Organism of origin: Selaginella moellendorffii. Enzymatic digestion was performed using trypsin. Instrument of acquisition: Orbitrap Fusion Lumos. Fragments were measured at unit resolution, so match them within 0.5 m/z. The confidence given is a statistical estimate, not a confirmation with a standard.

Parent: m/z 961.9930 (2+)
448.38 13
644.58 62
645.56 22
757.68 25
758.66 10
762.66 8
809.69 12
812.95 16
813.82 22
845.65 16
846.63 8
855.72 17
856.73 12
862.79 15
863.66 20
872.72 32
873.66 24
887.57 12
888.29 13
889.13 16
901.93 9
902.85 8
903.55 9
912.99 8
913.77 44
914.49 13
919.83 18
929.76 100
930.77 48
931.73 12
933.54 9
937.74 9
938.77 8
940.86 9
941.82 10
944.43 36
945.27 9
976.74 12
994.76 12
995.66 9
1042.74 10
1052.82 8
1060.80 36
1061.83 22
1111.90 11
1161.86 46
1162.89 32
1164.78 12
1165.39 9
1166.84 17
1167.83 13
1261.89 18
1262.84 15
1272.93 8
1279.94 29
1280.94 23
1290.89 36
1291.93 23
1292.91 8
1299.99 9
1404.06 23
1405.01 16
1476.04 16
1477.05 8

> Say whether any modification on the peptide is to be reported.
No modifications to list.

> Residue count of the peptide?
18 residues in total.

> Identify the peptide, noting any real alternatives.
FLSTALETMGDLPVTAEK [very strong, 99%]

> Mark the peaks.
  448.38 y4+
  644.58 y6+
  757.68 y7+
  872.72 y8+
  929.76 y9+
  1060.80 y10+
  1161.86 y11+
  1290.89 y12+
  1404.06 y13+
  762.66 b7+
  863.66 b8+
  994.76 b9+
  1166.84 b11+
  1279.94 b12+
  1476.04 b14+
  855.72 y8-NH3+
  1042.74 y10-H2O+
  845.65 b8-H2O+
  976.74 b9-H2O+
  1261.89 b12-H2O+
  645.56 y6+ isotope
  758.66 y7+ isotope
  846.63 b8-H2O+ isotope
  856.73 y8-NH3+ isotope
  930.77 y9+ isotope
  995.66 b9+ isotope
  1061.83 y10+ isotope
  1162.89 y11+ isotope
  1167.83 b11+ isotope
  1262.84 b12-H2O+ isotope
  1280.94 b12+ isotope
  1291.93 y12+ isotope
  1405.01 y13+ isotope
  1477.05 b14+ isotope

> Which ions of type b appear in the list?
b7, b8, b9, b11, b12 and b14.

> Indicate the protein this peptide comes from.
Uncharacterized protein (SELMODRAFT_427631, D8T083), residues 234 to 251; it is shared, with other genes numbering 2.